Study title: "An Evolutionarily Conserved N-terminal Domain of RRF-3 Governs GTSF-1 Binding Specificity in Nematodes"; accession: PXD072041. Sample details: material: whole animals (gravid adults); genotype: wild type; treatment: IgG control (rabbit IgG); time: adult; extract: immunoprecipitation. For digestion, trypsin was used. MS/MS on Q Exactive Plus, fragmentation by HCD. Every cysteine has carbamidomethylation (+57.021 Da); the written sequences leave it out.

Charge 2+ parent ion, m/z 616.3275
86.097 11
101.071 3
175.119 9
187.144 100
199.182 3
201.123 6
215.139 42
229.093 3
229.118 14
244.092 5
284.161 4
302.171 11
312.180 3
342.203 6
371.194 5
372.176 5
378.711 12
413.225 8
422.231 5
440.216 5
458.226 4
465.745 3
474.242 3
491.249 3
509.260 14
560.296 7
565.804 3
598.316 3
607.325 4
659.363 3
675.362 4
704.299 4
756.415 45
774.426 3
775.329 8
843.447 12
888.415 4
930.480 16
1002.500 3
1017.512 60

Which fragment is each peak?
86.097 → immonium L/I
175.119 → y1
187.144 → a2
201.123 → internal LS
215.139 → b2
284.161 → b3-H2O
302.171 → b3
312.180 → y2
371.194 → b4-H2O
378.711 → y6++
413.225 → y3
422.231 → y7++
458.226 → b5-H2O
465.745 → y8++
509.260 → y9++
560.296 → y4
565.804 → y10++
607.325 → parent-H2O++
659.363 → y5
756.415 → y6
843.447 → y7
930.480 → y8
1017.512 → y9

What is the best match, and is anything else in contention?
TLSSSPVFTHR (confident, 99%)

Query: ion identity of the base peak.
You are looking at a2 at m/z 187.144, which corresponds to the first 2 residues (TL), charge 1+, minus CO.

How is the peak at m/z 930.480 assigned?
The ion y8 gives the peak at m/z 930.480; it corresponds to the last 8 residues (SSPVFTHR), charge 1+.

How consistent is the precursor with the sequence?
The calculated m/z is 616.3251, so the error is +3.9 ppm.

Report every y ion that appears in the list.
y1, y2, y3, y4, y5, y6, y7, y8, y9 and y10.